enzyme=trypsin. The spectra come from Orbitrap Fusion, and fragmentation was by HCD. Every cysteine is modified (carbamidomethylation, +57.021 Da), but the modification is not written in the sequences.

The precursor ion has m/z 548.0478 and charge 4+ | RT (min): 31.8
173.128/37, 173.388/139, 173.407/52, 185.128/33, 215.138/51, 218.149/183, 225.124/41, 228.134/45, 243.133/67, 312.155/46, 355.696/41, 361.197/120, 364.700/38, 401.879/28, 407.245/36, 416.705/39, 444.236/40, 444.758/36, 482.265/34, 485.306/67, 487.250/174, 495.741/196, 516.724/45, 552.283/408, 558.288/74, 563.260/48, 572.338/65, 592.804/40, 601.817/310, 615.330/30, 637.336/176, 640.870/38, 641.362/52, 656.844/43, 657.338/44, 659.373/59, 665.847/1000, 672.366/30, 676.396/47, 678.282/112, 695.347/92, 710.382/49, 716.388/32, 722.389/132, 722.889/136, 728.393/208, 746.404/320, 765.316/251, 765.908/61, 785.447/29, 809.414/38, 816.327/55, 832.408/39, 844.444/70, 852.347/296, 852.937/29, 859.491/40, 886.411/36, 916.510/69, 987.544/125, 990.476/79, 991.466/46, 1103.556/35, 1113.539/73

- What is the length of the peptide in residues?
  Residue count: 23.

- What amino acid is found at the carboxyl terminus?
  Lysine, symbol K.

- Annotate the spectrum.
  218.149 y2; 487.250 y5; 558.288 y6; 695.347 y7; 832.408 y8; 416.705 y8^2; 990.476 y10; 495.741 y10^2; 1103.556 y11; 552.283 y11^2; 601.817 y12^2; 637.336 y13^2; 665.847 y14^2; 444.236 y14^3; 722.389 y15^2; 765.908 y16^2; 809.414 y17^2; 852.937 y18^2; 485.306 b5; 572.338 b6; 659.373 b7; 746.404 b8; 859.491 b9; 916.510 b10; 987.544 b11; 886.411 y9-NH3; 656.844 y14-H2O^2; 657.338 y14-NH3^2; 641.362 b7-H2O; 728.393 b8-H2O; 364.700 b8-H2O^2; 228.134 internal-GAV; 722.889 y15^2 iso1

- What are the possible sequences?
  SKGVLSSSLGAVLSAHHAPGN[+0.9840]AK
Confidence: almost certain
Other candidates: n/a

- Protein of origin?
  Transposase DDE domain-containing protein (FEAC_29680, A0A0D8FSU1), residues 347 to 369; number of other genes with the same peptide: 1.

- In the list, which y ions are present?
  y2, y5, y6, y7, y8, y10, y11, y12, y13, y14, y15, y16, y17 and y18.